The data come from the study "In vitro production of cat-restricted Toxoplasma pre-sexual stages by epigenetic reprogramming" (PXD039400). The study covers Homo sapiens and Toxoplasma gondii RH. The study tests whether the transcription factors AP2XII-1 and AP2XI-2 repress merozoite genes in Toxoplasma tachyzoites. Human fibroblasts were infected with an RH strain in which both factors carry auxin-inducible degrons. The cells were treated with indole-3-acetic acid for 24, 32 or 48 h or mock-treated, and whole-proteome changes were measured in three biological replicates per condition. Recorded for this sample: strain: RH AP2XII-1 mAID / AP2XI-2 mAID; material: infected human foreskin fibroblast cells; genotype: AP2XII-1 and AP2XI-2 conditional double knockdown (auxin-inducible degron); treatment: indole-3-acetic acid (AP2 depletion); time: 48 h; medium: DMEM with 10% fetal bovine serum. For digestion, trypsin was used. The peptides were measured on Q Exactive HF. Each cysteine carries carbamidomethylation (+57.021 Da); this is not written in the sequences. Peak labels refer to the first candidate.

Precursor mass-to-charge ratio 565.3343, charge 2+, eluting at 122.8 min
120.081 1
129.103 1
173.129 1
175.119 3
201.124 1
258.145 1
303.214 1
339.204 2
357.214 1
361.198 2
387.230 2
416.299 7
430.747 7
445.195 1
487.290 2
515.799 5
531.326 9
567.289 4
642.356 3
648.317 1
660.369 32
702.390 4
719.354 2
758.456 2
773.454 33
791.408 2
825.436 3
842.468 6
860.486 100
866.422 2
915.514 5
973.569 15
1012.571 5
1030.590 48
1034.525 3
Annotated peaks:
y1	175.119
y2	303.214
y3	416.299
y4	531.326
y5	660.369
y6	773.454
y6 2+	387.230
y7	860.486
y7 2+	430.747
y8	973.569
y8 2+	487.290
y9	1030.590
y9 2+	515.799
b4	357.214
y5-H2O	642.356
y7-H2O	842.468
b4-H2O	339.204
a2	129.103
internal LS-CO	173.129
internal LS	201.124
internal GLS	258.145
internal SLED	445.195
Top hit: VGLSLEDIKR, 99%
PTMs: none; Molecular formula: C49H88N14O16; Monoisotopic mass: 1128.6503 Da; Error: +3.3 ppm; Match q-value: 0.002; Source protein: 60S ribosomal protein L24, putative (BN1205_104030, A0A0F7UZ06); Position in protein: 91-100; Observed mass: 1128.654 Da; Termini: one end was not made by the enzyme